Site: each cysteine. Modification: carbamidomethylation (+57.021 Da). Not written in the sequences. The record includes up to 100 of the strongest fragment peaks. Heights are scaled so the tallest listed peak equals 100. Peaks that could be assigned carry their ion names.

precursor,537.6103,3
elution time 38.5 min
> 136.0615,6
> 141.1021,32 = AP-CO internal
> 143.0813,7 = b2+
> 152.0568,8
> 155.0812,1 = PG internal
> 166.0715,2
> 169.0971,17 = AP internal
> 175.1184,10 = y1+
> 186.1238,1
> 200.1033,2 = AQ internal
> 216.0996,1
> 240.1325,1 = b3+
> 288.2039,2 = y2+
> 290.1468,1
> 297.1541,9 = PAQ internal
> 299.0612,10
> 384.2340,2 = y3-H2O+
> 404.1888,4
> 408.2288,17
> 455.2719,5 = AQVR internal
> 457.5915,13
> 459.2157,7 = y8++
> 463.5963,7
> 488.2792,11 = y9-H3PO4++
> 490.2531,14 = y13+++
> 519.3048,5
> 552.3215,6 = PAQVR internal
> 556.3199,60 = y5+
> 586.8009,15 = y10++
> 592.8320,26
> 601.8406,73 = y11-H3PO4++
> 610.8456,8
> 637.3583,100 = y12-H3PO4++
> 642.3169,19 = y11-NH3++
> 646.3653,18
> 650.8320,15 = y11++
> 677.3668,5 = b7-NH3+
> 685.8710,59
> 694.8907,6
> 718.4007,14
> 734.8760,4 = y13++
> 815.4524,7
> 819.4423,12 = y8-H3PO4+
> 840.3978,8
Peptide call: AAPAQVRPPS(ph)PGNIR
ID confidence: 0.99
Modifications: phosphorylation on S10; Chemical formula: C66H112N23O22P; Monoisotopic mass: 1609.8090 Da; Intensity explained: 66%; Bonds covered: 8 of 14; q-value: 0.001; Protein match: Ensconsin (MAP7, Q14244); Species: Homo sapiens; Neutral mass: 1609.809 Da; Order not fixed by the main ion series: V6-R7, P8-S10, P11-N13

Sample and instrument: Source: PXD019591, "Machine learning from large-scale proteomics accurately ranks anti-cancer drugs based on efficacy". Species sampled: Homo sapiens. Sample conditions: material: cancer cell line. Peptides were produced with trypsin as the protease. Spectra from Q Exactive Plus.